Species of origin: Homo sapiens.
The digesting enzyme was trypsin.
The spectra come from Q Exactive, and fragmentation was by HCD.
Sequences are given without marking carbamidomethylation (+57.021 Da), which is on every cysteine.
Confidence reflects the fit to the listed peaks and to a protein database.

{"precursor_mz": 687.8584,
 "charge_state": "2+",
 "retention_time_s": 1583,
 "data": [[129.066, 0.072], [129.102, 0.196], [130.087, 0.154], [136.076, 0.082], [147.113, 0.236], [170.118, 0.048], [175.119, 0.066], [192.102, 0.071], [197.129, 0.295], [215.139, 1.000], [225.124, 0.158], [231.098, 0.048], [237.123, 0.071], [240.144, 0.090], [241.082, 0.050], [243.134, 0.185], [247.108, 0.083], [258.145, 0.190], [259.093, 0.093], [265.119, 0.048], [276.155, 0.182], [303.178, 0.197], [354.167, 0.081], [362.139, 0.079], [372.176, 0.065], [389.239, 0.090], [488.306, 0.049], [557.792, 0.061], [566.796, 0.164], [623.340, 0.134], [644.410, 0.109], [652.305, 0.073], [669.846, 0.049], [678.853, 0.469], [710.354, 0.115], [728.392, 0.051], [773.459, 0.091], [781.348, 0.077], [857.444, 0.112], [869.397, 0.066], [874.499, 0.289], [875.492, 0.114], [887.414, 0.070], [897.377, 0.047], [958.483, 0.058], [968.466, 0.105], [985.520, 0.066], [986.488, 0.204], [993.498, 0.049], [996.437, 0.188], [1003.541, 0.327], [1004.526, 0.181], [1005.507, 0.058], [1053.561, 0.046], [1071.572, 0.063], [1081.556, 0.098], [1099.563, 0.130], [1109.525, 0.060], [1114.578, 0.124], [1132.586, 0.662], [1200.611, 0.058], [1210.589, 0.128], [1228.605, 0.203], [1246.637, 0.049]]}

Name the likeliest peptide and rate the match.
EIEETERVLEK
Posterior probability: 99%
Next best: none in contention

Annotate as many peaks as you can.
  147.113 y1 +K
  276.155 y2 +E
  389.239 y3 +L
  488.306 y4 +V
  644.410 y5 +R
  874.499 y7 +TE
  1003.541 y8 +E
  1132.586 y9 +E
  566.796 y9++
  623.340 y10++ +I
  243.134 b2 +EI
  372.176 b3 +E
  887.414 b7
  986.488 b8 +V
  1099.563 b9 +L
  1228.605 b10 +E
  129.102 y1-H2O
  130.087 y1-NH3
  258.145 y2-H2O
  1114.578 y9-H2O
  557.792 y9-H2O++
  225.124 b2-H2O
  354.167 b3-H2O
  869.397 b7-H2O
  968.466 b8-H2O
  1081.556 b9-H2O
  1210.589 b10-H2O
  215.139 a2
  958.483 a8
  1071.572 a9
  1200.611 a10
  678.853 prec-H2O++
  231.098 int(ET)
  241.082 int(EE-H2O)
  259.093 int(EE)

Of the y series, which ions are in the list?
y1, y2, y3, y4, y5, y7, y8, y9 and y10.